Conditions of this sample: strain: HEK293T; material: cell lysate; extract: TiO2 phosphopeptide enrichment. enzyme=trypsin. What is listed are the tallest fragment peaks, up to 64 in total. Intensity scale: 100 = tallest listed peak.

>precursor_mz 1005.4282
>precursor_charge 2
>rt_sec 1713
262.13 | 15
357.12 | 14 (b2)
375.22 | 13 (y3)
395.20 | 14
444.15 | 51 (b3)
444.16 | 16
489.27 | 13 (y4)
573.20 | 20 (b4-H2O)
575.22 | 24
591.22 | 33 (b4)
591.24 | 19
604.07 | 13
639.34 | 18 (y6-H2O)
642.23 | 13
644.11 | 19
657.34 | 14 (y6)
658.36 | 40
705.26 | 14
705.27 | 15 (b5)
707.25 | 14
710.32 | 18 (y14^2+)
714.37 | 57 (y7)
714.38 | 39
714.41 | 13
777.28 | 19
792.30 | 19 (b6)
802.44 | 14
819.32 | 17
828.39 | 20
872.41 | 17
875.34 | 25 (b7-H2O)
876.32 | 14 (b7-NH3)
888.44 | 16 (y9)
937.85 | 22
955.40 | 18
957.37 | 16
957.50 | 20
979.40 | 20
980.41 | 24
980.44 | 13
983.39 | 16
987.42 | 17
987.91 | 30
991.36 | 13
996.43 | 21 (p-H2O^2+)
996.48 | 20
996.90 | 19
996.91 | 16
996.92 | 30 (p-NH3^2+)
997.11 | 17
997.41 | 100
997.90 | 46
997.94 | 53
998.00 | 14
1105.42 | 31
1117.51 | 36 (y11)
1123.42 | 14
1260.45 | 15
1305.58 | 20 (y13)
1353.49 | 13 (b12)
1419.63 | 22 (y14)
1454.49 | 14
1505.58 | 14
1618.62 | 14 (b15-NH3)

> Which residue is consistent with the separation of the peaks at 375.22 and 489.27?
A difference of 114.05 is observed; it matches asparagine (N), residue mass 114.04.

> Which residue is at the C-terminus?
Residue: lysine (K).

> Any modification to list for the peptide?
Yes, the peptide bears phosphorylation on Y2.

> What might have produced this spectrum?
IY[Phospho]SFNSTNDSSGPANLDK
Confidence: 0.99

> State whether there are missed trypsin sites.
The peptide contains none.

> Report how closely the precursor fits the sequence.
Computed m/z 1005.4280, giving +0.2 ppm error.

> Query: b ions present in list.
b2, b3, b4, b5, b6 and b12.